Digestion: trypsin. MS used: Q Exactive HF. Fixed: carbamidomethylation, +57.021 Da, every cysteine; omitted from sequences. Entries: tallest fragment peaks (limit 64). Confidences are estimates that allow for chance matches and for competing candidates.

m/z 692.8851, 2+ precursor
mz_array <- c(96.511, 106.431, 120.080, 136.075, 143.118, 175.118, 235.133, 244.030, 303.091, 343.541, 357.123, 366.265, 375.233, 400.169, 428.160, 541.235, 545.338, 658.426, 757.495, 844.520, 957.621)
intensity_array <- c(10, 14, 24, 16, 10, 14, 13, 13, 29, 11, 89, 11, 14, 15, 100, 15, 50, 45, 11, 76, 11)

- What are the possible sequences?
  [Gln->pyro-Glu]-QMNALSVLGLLSR (confidence 99%)

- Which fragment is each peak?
  y1 175.118 | b3 357.123 | y3 375.233 | b4 428.160 | b5 541.235 | y5 545.338 | y6 658.426 | y7 757.495 | y8 844.520 | y9 957.621